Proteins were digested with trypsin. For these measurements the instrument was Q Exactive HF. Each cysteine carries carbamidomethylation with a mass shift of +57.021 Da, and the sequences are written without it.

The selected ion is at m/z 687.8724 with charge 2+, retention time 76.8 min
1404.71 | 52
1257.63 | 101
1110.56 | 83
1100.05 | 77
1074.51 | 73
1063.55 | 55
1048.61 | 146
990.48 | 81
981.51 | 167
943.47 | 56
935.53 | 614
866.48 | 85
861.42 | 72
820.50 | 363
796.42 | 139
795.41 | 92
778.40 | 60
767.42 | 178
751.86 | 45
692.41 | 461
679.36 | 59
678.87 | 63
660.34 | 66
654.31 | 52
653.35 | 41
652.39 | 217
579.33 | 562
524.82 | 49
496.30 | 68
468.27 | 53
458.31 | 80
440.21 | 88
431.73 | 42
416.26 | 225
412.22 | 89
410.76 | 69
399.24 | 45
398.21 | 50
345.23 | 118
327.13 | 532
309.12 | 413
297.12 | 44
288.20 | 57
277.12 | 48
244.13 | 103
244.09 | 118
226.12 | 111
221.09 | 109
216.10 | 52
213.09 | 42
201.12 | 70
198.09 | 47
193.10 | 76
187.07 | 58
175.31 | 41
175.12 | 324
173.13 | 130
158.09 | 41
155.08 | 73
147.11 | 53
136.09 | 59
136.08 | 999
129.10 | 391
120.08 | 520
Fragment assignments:
mz,ion
175.12,y1+ +R
288.20,y2+ +L
345.23,y3+ +G
416.26,y4+ +A
579.33,y5+ +Y
692.41,y6+ +L
820.50,y7+ +K
410.76,y7++
935.53,y8+ +D
468.27,y8++
1048.61,y9+ +I
327.13,b3+ +(-17.03)-QSQ
440.21,b4+ +I
796.42,b7+ +DKL
158.09,y1-NH3+
399.24,y4-NH3+
309.12,b3-H2O+
412.22,a4+
678.87,precursor-H2O++
679.36,precursor-NH3++
198.09,internal SQ-H2O
216.10,internal SQ
244.13,internal DK
136.08,Y immonium
Match: (-17.03)-QSQIDKLYAGLR [very high, 99%]
Modifications: cyclisation to pyroglutamate on the N-terminus
Molecular formula: C61H99N17O19
Explained intensity: 59%
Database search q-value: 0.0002